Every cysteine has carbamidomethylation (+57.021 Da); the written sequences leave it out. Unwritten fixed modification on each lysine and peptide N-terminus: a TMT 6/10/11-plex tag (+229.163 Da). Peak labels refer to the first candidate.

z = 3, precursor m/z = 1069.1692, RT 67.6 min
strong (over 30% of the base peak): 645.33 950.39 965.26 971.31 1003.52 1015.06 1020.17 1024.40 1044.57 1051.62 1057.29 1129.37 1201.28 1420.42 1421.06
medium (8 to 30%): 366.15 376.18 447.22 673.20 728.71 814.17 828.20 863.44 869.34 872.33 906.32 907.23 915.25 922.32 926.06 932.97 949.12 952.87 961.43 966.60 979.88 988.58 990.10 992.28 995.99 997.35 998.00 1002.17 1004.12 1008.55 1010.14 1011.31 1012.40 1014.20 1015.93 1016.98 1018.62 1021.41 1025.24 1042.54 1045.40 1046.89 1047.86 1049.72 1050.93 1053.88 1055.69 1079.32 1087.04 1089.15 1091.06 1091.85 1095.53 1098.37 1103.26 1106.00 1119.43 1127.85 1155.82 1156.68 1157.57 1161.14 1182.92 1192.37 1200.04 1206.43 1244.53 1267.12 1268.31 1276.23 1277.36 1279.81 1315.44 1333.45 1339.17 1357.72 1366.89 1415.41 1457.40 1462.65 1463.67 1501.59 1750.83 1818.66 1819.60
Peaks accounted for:
ion	m/z
y1	376.18
y2	447.22
y10(2+)	645.33
b6	828.20
y5	863.44
y14(2+)	872.33
b7	915.25
y6	950.39
y16(2+)	965.26
y17-H3PO4(2+)	990.10
b9	1129.37
y9	1192.37
b23-H3PO4(2+)	1267.12
b11	1333.45
b12	1462.65
b12 13C	1463.67
Peptide: QSPQSASLTFGEGTES(ph)PGGQSCQQAK (medium, 80%); else QSPQSASLTFGEGTESPGGQS(ph)CQQAK (very low, 10%); else QSPQSASLTFGEGT(ph)ESPGGQSCQQAK (very low, 5%)
The doubt is over which residue is modified.
Protein match: FERM, ARHGEF and pleckstrin domain-containing protein 1 (Farp1, F8VPU2)
Residues: 388-413

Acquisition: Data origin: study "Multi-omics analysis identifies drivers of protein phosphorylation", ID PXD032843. Derived from Mus musculus. Recorded for this sample: strain: Collaborative Cross strains (mixed in multiplex); material: liver; treatment: fasted 6 hours; extract: Fe-NTA phosphopeptide enrichment; multiplexed samples: male and female mice of 58 Collaborative Cross strains plus pooled reference. The sample was digested using trypsin. Ion dissociation was performed by CID. Fragment tolerance: 0.5 m/z.